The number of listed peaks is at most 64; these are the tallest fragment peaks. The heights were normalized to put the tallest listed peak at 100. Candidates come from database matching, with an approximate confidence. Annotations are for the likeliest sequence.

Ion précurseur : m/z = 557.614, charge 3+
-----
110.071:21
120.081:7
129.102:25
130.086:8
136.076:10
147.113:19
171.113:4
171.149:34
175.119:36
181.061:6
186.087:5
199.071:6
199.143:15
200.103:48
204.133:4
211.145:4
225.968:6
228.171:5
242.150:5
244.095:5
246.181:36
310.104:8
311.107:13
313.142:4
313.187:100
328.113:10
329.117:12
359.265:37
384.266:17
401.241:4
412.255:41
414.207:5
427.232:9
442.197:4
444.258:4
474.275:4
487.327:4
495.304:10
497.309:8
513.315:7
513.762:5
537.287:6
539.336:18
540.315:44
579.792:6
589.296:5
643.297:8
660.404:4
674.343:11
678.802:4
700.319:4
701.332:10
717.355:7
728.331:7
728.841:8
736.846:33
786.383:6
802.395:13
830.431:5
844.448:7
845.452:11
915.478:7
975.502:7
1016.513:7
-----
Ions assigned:
ion	m/z
y1	175.119
a2	171.149
y12++	736.846
H immonium	110.071
b2	199.143
y6	802.395
y5	674.343
y11++	701.332
F immonium	120.081
y7	915.478
y12-NH3++	728.331
y13++	786.383
y9++	579.792
y4	537.287
y8-NH3++	513.762
Peptide call: VVANEDQIQHFNTR, secure
PTMs: none
Formula: C71H111N23O24
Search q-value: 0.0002
Observed mass: 1669.820 Da
Order taken from the database: N4-E5, D6-Q7, F11-T13

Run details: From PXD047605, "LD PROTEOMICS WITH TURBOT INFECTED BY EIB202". The sample is from Scophthalmus maximus. Sample details: material: liver lipid droplets; time: 48 hours post-injection; treatment: PBS injection (control). Peptides were generated by digestion with trypsin. Fragmentation was carried out by HCD, with Q Exactive HF as the instrument.